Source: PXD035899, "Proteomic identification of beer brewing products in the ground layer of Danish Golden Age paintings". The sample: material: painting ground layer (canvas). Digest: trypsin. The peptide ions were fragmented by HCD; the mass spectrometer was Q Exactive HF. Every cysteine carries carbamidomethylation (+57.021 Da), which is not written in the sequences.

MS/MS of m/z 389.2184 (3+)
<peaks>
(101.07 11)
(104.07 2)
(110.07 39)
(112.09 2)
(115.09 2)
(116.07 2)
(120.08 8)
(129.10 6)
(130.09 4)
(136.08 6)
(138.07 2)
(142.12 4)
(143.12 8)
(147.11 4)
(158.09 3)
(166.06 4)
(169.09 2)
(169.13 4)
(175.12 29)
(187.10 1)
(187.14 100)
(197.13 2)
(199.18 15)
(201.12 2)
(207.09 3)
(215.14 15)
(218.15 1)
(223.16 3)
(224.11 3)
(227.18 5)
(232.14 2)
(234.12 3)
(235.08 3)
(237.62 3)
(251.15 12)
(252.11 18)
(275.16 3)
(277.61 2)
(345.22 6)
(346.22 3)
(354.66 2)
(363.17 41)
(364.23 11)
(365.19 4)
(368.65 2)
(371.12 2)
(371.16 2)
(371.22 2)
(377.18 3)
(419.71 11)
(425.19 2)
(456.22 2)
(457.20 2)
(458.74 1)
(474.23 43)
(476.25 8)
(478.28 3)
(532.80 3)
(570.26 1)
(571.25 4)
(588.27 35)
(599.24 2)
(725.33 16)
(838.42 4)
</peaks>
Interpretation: TLLLHNPSDR (very strong)
Theoretical neutral mass: 1164.6251 Da; Precursor error: +7.1 ppm; Share of listed intensity explained: 80%; Bond coverage: 8 of 9; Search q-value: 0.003; Observed mass: 1164.633 Da; Specificity: one end was not made by the enzyme; Order not fixed by the main ion series: S8-D9
Fragment matches:
187.14 a2
474.23 y4
363.17 y6(2+)
110.07 Imm-H
588.27 y5
175.12 y1
252.11 internal HN
725.33 y6
199.18 internal LL-28
215.14 b2
251.15 internal LH
364.23 internal LLH
419.71 y7(2+)
476.25 y8(2+)
227.18 internal LL
571.25 y5-17
365.19 internal LHN
838.42 y7
158.09 y1-17
478.28 internal LLHN
223.16 internal LH-28
377.18 y3
237.62 y4(2+)
532.80 y9(2+)
224.11 internal HN-28
457.20 y4-17
456.22 y4-18
112.09 Imm-R-17
197.13 b2-18
354.66 y6-17(2+)
570.26 y5-18